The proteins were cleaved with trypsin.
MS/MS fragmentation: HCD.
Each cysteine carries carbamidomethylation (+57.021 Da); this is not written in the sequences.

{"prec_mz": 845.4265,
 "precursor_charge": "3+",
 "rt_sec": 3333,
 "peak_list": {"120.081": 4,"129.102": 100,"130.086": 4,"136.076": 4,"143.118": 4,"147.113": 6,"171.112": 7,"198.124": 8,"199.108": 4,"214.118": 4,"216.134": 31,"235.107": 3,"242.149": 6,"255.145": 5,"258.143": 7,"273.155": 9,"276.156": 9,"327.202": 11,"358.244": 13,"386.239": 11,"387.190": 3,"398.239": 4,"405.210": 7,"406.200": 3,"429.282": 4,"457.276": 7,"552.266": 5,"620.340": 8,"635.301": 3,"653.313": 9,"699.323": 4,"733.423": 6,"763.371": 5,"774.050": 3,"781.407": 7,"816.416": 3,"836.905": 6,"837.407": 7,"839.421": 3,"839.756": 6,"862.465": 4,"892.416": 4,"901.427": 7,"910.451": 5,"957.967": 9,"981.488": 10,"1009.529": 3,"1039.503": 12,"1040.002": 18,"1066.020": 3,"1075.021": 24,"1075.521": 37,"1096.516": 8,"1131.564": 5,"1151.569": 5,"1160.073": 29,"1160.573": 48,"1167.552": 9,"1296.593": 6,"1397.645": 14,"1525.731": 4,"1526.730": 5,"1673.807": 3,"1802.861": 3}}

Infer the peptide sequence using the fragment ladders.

For precursor m/z 845.4265 and charge 3+: neutral mass 2533.258 Da.

y series, C-terminal end first, starting from the mass of water plus a proton (19.018):
y1 147.113: +128.095 = K
y2 276.156: +129.043 = E
y4 552.266: +276.110 = maybe E + F; order not shown
y5 653.313: +101.047 = T
y6 781.407: +128.094 = K
y7 910.451: +129.044 = E
y8 981.488: +71.037 = A
y9 1096.516: +115.028 = D
y10 1167.552: +71.036 = A
y11 1296.593: +129.041 = E
y12 1397.645: +101.052 = T
y13 1525.731: +128.086 = K
Taking the last y ion from MH+ leaves 1008.53 = a stretch that the mass alone does not identify

Beginning at a proton (1.007), read the b ions from the N-terminus:
b2 216.134: +215.127 = maybe K + S; order not shown
b3 273.155: +57.021 = G
b4 386.239: +113.084 = L/I
b5 457.276: +71.037 = A
b6 620.340: +163.064 = Y
b7 733.423: +113.083 = L/I
b8 862.465: +129.042 = E
b9 1009.529: +147.064 = F

The steps fix <gap 215.127>GLAYLEFKTEADAEKT<gap 276.110>EK, where a mass stands for residues that they leave open. L = Leu or Ile.

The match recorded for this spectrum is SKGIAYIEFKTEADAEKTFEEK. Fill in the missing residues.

- SK: calculated 215.127, observed 215.127
- FE: calculated 276.111, observed 276.110
The whole peptide comes to 2533.259 Da, against 2533.258 measured.

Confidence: 0.99
Annotated peaks: 147.113 = y1, 276.156 = y2, 552.266 = y4, 653.313 = y5, 781.407 = y6, 910.451 = y7, 981.488 = y8, 1096.516 = y9, 1167.552 = y10, 1296.593 = y11, 1397.645 = y12, 699.323 = y12^2+, 1525.731 = y13, 763.371 = y13^2+, 836.905 = y14^2+, 901.427 = y15^2+, 957.967 = y16^2+, 1039.503 = y17^2+, 1075.021 = y18^2+, 1131.564 = y19^2+, 1160.073 = y20^2+, 816.416 = y21^3+, 216.134 = b2, 273.155 = b3, 386.239 = b4, 457.276 = b5, 620.340 = b6, 733.423 = b7, 862.465 = b8, 1009.529 = b9, 129.102 = y1-H2O, 130.086 = y1-NH3, 258.143 = y2-H2O, 387.190 = y3-H2O, 635.301 = y5-H2O, 892.416 = y15-H2O^2+, 1066.020 = y18-H2O^2+, 198.124 = b2-H2O, 199.108 = b2-NH3, 255.145 = b3-H2O, 358.244 = a4, 429.282 = a5, 839.421 = precursor-H2O^3+, 839.756 = precursor-NH3^3+, 143.118 = int GI-CO, 171.112 = int GI, 235.107 = int AY, 242.149 = int GIA, 405.210 = int EFK, 406.200 = int YIE, 120.081 = imm(F), 136.076 = imm(Y), 837.407 = y14^2+ isotope, 1040.002 = y17^2+ isotope, 1075.521 = y18^2+ isotope, 1160.573 = y20^2+ isotope, 1526.730 = y13 isotope